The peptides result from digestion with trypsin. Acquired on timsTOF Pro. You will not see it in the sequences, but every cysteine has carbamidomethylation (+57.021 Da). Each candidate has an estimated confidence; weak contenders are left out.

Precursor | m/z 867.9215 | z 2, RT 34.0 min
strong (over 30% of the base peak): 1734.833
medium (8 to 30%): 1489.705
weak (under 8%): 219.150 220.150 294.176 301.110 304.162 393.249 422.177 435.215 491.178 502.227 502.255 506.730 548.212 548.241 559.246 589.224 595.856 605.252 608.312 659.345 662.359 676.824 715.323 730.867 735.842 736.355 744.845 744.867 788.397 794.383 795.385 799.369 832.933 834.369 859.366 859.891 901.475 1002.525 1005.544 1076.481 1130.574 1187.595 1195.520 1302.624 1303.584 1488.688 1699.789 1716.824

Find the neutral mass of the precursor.
In daltons, 1733.828, from (m/z − 1.00728) × 2.

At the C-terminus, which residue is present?
Lysine [K].

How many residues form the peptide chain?
Residues: 15.

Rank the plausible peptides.
FVGEDGQTIEHEVFK, confident, 99%

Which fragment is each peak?
294.176 [y2], 393.249 [y3], 659.345 [y5], 788.397 [y6], 901.475 [y7], 1002.525 [y8], 1130.574 [y9], 1187.595 [y10], 1302.624 [y11], 1488.688 [y13], 744.845 [y13^2], 794.383 [y14^2], 304.162 [b3], 548.241 [b5], 605.252 [b6], 834.369 [b8], 1076.481 [b10], 735.842 [y13-H2O^2], 1195.520 [b11-H2O], 219.150 [a2], 1734.833 [precursor], 301.110 [int(DGQ)]

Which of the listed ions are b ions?
b3, b5, b6, b8 and b10.

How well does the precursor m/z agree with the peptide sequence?
The deviation from the calculated m/z of 867.9203 is +1.4 ppm.

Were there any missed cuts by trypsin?
Count: 0.